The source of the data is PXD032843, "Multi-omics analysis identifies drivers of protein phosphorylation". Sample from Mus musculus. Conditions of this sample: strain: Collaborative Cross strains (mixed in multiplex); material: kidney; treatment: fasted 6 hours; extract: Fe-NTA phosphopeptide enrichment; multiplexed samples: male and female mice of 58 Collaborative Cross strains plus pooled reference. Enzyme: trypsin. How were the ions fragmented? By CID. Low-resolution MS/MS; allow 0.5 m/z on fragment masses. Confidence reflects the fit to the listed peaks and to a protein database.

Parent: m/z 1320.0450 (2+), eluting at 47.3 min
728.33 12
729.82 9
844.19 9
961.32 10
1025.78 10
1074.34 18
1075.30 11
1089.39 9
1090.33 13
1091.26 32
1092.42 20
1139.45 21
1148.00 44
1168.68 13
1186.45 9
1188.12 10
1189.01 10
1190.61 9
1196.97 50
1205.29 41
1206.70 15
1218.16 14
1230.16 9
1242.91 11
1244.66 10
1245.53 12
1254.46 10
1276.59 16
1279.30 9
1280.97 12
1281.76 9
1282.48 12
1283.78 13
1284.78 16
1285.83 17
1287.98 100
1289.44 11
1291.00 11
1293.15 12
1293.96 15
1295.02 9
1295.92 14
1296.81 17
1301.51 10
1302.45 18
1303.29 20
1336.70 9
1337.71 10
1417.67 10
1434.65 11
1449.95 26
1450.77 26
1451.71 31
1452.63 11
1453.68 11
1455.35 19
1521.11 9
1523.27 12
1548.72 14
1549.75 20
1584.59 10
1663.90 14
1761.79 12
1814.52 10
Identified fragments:
1091.26  y9
1205.29  y10 +N
1186.45  b7
1434.65  b9 +TF
1548.72  b10 +N
1196.97  b17++
728.33  b4-H3PO4
1336.70  b9-H3PO4
1417.67  b9-NH3
1148.00  b17-H3PO4++
1074.34  y9-NH3 or b15++
1092.42  y9 M+1
Candidate sequences:
* (tmtpro)-RVS(ph)VC(cam)AETFNPDEEEEDND	95%
Modifications: a TMTpro tag on the N-terminus, phosphorylation on S3 and carbamidomethylation on C5 | Molecular formula: C98[13C]7H161N26[15N]2O47PS | Precursor mass error: +2.0 ppm | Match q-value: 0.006 | Protein match: cAMP-dependent protein kinase type II-alpha regulatory subunit (Prkar2a, P12367) | Protein positions: 94-112 | Termini: one end was not made by the enzyme | Order not shown by the fragments: R1-E7, T8-F9, P11-D17, N18-D19